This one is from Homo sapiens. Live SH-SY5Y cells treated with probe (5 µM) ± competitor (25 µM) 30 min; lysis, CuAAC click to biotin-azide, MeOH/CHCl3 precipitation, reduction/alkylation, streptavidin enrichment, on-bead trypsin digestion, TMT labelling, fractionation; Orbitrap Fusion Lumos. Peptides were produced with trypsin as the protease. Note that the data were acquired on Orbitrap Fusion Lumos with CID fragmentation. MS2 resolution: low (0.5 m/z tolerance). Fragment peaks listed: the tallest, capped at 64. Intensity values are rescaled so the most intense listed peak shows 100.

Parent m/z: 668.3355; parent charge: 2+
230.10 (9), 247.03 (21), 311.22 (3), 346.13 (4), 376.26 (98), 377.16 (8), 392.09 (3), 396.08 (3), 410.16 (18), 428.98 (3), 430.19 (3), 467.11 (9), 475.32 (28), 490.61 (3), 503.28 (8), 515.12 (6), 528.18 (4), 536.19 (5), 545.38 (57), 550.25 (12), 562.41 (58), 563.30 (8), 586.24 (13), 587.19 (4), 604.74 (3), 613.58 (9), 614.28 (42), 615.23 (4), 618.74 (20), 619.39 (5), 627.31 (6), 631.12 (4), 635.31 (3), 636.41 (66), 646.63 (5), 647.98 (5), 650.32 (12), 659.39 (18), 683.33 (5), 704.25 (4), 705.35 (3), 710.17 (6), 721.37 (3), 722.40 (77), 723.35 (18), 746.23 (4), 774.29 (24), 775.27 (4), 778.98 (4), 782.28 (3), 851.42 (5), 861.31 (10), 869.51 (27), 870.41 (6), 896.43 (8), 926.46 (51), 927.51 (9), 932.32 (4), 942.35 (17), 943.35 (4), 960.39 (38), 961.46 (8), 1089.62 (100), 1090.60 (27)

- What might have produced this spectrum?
  VM(+15.99)YGFC(+57.02)SVK(+229.16)
ID confidence: 99%

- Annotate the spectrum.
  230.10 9 b2-NH3
247.03 21 b2
311.22 3 none
346.13 4 none
376.26 98 y1
377.16 8 y1 M+1
392.09 3 b3-H2O
396.08 3 none
410.16 18 b3
428.98 3 none
430.19 3 none
467.11 9 b4
475.32 28 y2
490.61 3 none
503.28 8 none
515.12 6 none
528.18 4 none
536.19 5 none
545.38 57 y7^2 or y3-NH3
550.25 12 none
562.41 58 y3
563.30 8 y3 M+1
586.24 13 a5
587.19 4 none
604.74 3 none
613.58 9 none
614.28 42 b5
615.23 4 b5 M+1
618.74 20 y8^2
619.39 5 none
627.31 6 none
631.12 4 none
635.31 3 none
636.41 66 none
646.63 5 none
647.98 5 none
650.32 12 none
659.39 18 parent-H2O^2
683.33 5 none
704.25 4 none
705.35 3 none
710.17 6 none
721.37 3 none
722.40 77 y4
723.35 18 y4 M+1
746.23 4 none
774.29 24 b6
775.27 4 b6 M+1
778.98 4 none
782.28 3 none
851.42 5 y5-H2O
861.31 10 b7
869.51 27 y5
870.41 6 y5 M+1
896.43 8 none
926.46 51 y6
927.51 9 y6 M+1
932.32 4 none
942.35 17 b8-H2O
943.35 4 b8-H2O M+1
960.39 38 b8
961.46 8 b8 M+1
1089.62 100 y7
1090.60 27 y7 M+1